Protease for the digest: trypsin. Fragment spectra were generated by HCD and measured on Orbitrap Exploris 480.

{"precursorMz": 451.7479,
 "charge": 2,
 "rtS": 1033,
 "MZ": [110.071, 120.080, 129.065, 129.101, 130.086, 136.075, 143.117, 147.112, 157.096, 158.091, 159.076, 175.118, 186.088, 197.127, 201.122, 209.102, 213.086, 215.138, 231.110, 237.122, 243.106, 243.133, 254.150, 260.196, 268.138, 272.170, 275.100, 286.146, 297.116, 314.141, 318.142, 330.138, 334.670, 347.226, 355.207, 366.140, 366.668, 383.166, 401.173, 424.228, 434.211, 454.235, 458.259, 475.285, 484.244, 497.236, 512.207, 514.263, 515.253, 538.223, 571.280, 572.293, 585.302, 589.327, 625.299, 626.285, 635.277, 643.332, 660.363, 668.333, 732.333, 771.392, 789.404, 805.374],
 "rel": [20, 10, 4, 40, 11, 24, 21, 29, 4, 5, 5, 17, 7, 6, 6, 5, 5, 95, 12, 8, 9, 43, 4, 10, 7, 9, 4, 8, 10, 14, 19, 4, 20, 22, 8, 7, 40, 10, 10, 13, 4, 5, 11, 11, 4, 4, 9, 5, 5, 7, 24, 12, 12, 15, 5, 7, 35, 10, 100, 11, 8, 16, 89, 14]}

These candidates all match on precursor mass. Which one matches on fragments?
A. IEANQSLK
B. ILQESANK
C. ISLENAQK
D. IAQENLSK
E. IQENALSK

Option A, IEANQSLK. b and y ions with a match: 8 for A, 2 for B, 3 for C, 3 for D and 3 for E.

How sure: 99%
Annotation: 129.101 [y1-H2O]; 130.086 [y1-NH3]; 147.112 [y1]; 158.091 [internal-AN-CO]; 186.088 [internal-AN]; 201.122 [internal-SL]; 215.138 [a2]; 243.106 [internal-NQ]; 243.133 [b2]; 260.196 [y2]; 314.141 [internal-ANQ]; 330.138 [internal-NQS]; 347.226 [y3]; 401.173 [internal-ANQS]; 458.259 [y4-NH3]; 475.285 [y4]; 589.327 [y5]; 643.332 [y6-NH3]; 660.363 [y6]; 771.392 [y7-H2O]; 789.404 [y7]